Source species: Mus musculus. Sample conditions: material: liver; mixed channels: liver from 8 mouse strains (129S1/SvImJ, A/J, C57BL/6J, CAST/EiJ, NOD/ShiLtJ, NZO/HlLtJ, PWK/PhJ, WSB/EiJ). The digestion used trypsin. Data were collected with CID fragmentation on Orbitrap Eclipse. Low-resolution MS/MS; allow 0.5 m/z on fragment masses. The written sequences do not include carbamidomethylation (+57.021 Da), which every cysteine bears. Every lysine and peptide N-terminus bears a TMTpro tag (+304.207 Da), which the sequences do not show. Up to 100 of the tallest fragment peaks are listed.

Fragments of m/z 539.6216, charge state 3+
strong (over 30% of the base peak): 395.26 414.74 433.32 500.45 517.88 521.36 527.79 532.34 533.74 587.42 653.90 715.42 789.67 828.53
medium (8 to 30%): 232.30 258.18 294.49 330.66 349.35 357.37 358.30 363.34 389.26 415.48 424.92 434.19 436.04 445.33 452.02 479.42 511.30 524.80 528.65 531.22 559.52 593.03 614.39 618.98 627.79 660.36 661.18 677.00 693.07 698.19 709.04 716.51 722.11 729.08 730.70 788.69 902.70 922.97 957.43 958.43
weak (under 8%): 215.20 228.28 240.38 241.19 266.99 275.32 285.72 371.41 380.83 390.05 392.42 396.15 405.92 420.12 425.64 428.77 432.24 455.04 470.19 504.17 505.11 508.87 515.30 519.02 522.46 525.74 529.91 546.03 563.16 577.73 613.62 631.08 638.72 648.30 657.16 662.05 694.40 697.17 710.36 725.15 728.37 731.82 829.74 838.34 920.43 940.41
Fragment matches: y2 +GR 232.30; y3 +M 363.34; y4 +H 500.45; y5 +S 587.42; y5^2+ 294.49; y6 +Q 715.42; y6^2+ 358.30; y7 +I 828.53; y7^2+ 414.74; y8 +E 957.43; y8^2+ 479.42; y10^2+ +VQ 593.03; b1 +Q 433.32; b2 +V 532.34; b3 +Q 660.36; b4 +E 789.67; b5 +I 902.70; b5^2+ 452.02; b7^2+ +QS 559.52; b10^2+ +HMG 722.11; b8-H2O^2+ 618.98; precursor-H2O^3+ 533.74; b1 13C 434.19; b3 13C 661.18; y6 13C 716.51
Interpretation: QVQEIQSHMGR
ID confidence: 99%
Molecular formula: C61[13C]7H114N20[15N]2O21S | Theoretical neutral mass: 1615.8425 Da | Mass error: +0.3 ppm | Share of listed intensity explained: 48% | Bond coverage: 10 of 10